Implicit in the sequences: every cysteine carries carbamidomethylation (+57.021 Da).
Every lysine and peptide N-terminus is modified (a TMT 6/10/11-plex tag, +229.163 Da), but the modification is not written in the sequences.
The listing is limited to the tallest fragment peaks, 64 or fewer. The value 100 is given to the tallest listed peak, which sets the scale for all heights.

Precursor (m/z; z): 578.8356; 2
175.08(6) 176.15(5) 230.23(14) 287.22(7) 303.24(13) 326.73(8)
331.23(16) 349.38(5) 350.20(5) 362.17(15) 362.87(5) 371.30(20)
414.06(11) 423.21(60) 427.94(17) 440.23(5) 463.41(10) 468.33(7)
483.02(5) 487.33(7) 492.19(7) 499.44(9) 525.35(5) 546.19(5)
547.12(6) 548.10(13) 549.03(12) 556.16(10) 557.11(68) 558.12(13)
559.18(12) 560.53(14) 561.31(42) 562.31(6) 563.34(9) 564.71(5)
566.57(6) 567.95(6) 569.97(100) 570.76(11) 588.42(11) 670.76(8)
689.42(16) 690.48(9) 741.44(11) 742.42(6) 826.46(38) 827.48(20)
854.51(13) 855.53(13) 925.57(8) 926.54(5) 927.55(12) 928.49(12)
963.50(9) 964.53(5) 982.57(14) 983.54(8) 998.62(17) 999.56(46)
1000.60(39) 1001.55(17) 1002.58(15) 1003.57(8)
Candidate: THTTALAGR [very high]
Molecular formula: C46[13C]4H86N15[15N]O15
Theoretical neutral mass: 1155.6563 Da
Error: +0.3 ppm
Share of listed intensity explained: 38%
Cleavages seen: 8 of 8
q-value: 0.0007
Protein: Serine/arginine repetitive matrix protein 2 (SRRM2, Q9UQ35)
Observed mass: 1155.657 Da
Annotation:
175.08(6)[y1] 176.15(5)[unassigned] 230.23(14)[unassigned] 287.22(7)[unassigned] 303.24(13)[y3 or a1] 326.73(8)[unassigned]
331.23(16)[b1] 349.38(5)[unassigned] 350.20(5)[unassigned] 362.17(15)[unassigned] 362.87(5)[unassigned] 371.30(20)[b5++]
414.06(11)[unassigned] 423.21(60)[unassigned] 427.94(17)[b6++] 440.23(5)[a2] 463.41(10)[b7++] 468.33(7)[b2]
483.02(5)[unassigned] 487.33(7)[y5] 492.19(7)[unassigned] 499.44(9)[unassigned] 525.35(5)[unassigned] 546.19(5)[unassigned]
547.12(6)[unassigned] 548.10(13)[unassigned] 549.03(12)[unassigned] 556.16(10)[unassigned] 557.11(68)[unassigned] 558.12(13)[unassigned]
559.18(12)[unassigned] 560.53(14)[unassigned] 561.31(42)[unassigned] 562.31(6)[unassigned] 563.34(9)[unassigned] 564.71(5)[unassigned]
566.57(6)[unassigned] 567.95(6)[unassigned] 569.97(100)[p-H2O++] 570.76(11)[unassigned] 588.42(11)[y6] 670.76(8)[unassigned]
689.42(16)[y7] 690.48(9)[y7 iso1] 741.44(11)[b5] 742.42(6)[b5 iso1] 826.46(38)[y8] 827.48(20)[y8 iso1]
854.51(13)[b6] 855.53(13)[unassigned] 925.57(8)[b7] 926.54(5)[b7 iso1] 927.55(12)[unassigned] 928.49(12)[unassigned]
963.50(9)[unassigned] 964.53(5)[unassigned] 982.57(14)[b8] 983.54(8)[b8 iso1] 998.62(17)[unassigned] 999.56(46)[unassigned]
1000.60(39)[unassigned] 1001.55(17)[unassigned] 1002.58(15)[unassigned] 1003.57(8)[unassigned]

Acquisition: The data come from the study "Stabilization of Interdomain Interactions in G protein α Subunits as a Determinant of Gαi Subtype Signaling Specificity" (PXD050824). Organism of origin: Homo sapiens. Peptides were generated by digestion with trypsin. Fragment spectra were generated by CID and measured on Orbitrap Fusion. Fragment m/z values are accurate only to about 0.5.